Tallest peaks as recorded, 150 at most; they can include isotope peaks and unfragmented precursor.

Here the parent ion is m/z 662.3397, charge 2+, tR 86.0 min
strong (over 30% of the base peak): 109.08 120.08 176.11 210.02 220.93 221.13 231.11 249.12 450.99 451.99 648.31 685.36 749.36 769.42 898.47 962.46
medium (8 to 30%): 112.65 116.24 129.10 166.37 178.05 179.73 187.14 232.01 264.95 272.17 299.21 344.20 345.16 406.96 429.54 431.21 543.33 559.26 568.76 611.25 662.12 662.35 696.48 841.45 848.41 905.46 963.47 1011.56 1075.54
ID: FTIGGVTGTAM(ox)PR, probability 99%
Precursor error: -0.3 ppm
Explained intensity: 47%
Bond coverage: 7 of 12
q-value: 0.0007
Observed mass: 1322.665 Da
Peptide ends: one end was not made by the enzyme
Peak assignments: y7 at 749.36, y10 at 962.46, y10-CH4SO at 898.47, immonium F at 120.08, y7-CH4SO at 685.36, b2-H2O at 231.11, y6 at 648.31, a2 at 221.13, b2 at 249.12, b10 at 905.46, y11-CH4SO at 1011.56, y11 at 1075.54, y9-CH4SO at 841.45, y8 at 848.41, y10 13C at 963.47, b3-H2O at 344.20, y2 at 272.17

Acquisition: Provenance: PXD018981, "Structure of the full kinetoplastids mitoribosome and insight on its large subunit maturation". Species listed for the study: Leishmania tarentolae and Trypanosoma cruzi cruzi. The sample was digested using trypsin. Spectrometer: Q Exactive.